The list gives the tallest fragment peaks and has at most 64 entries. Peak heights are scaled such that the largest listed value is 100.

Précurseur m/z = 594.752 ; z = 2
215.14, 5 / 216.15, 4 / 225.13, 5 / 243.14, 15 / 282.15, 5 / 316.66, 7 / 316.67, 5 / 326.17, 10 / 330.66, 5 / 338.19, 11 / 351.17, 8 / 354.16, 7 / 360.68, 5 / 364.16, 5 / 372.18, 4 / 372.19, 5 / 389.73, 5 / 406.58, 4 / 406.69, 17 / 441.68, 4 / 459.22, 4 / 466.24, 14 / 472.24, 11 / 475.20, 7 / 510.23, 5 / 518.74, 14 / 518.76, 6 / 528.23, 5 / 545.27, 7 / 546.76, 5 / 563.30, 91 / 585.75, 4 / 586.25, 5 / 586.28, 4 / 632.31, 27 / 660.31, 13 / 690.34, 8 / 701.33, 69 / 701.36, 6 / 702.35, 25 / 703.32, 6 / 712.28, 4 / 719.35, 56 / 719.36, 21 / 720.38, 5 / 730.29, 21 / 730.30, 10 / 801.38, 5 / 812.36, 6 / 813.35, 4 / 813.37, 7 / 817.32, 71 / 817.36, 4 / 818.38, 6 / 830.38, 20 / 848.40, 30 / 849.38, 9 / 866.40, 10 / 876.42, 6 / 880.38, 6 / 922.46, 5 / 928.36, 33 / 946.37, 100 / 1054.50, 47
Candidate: EIESS[Phospho]PQYR, confident
PTMs: phosphorylation on S5; Molecular formula: C47H74N13O21P; Monoisotopic mass: 1187.4860 Da; Share of listed intensity explained: 55%; Bonds covered: 6 of 8; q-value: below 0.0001; From protein: Ataxin-2-like protein (ATXN2L, Q8WWM7); Species: Homo sapiens; Neutral mass: 1187.489 Da
Peak identities: {"y7": 946.37, "y4": 563.30, "y6": 817.32, "y6-H3PO4": 719.35, "y7-H2O": 928.36, "y7-H3PO4": 848.40, "y5-H3PO4": 632.31, "y5": 730.29, "b2": 243.14, "y3": 466.24, "y2": 338.19, "y5-H3PO4(2+)": 316.66, "b3-H2O": 354.16, "parent-H2O(2+) 13C": 586.25, "y4(2+)": 282.15, "a2": 215.14, "b5-H3PO4": 528.23, "b2-H2O": 225.13, "b3": 372.18, "parent-H2O(2+)": 585.75, "y5-H2O": 712.28, "b4": 459.22}

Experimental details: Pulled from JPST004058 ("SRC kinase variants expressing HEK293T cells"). The sample derives from Homo sapiens. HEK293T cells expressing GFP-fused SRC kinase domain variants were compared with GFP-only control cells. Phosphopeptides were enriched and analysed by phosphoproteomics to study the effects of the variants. Conditions of this sample: strain: HEK293T; material: cell lysate; extract: TiO2 phosphopeptide enrichment. Protease for the digest: trypsin.